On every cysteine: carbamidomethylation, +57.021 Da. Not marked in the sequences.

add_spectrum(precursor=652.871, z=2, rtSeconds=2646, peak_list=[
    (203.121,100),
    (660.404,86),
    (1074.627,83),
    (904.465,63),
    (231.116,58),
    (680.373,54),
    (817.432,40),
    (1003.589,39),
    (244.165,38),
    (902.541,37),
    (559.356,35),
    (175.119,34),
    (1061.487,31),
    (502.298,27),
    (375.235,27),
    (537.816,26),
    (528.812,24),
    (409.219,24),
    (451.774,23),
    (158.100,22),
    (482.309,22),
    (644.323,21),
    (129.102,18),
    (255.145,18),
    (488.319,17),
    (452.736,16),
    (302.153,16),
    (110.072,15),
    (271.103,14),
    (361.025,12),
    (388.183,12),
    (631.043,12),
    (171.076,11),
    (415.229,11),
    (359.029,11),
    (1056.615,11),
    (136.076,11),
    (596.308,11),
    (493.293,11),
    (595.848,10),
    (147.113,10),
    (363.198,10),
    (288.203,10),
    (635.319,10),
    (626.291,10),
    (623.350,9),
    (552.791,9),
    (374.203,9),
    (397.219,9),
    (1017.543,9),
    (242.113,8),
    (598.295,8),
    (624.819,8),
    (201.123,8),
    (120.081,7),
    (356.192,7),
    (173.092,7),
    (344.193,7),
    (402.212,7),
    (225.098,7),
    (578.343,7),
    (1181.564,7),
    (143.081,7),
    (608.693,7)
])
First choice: MVATK[GG]TALSIR, high, 99%
Mods: a diglycine remnant of ubiquitin on K5
Elemental formula: C55H101N17O17S
Calculated mass: 1303.7282 Da
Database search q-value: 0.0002
Protein: Nucleolar protein 58 (A0A0F7SHJ1)
Residues: 368-378
Protein's organism: Phaffia rhodozyma
Peak assignments: y1 at 175.119; y2 at 288.203; y3 at 375.235; y4 at 488.319; y5 at 559.356; y6 at 660.404; y7 at 902.541; y7^2 at 451.774; y8 at 1003.589; y8^2 at 502.298; y9 at 1074.627; y9^2 at 537.816; b2 at 231.116; b3 at 302.153; b7^2 at 409.219; b9 at 1017.543; y8-H2O^2 at 493.293; y9-H2O at 1056.615; y9-H2O^2 at 528.812; y10-H2O^2 at 578.343; a2 at 203.121; int AT at 173.092; int LS at 201.123; int TK[GG] at 344.193; int ATK[GG]-H2O at 397.219; int ATK[GG] at 415.229
Probably co-isolated: GGSSLSHGFLTSR, charge 2, m/z 653.33; its peaks: y3 at 363.198; y5 at 623.350; b7 at 626.291; y6 at 680.373; y7 at 817.432; y8 at 904.465

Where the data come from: Sample from Phaffia rhodozyma. Recorded for this sample: strain: CBS 6938; material: cells; time: 12 h culture; extract: K-ε-GG ubiquitin remnant peptide enrichment. Digestion: trypsin. Fragmentation was carried out by HCD, with Q Exactive HF-X as the instrument.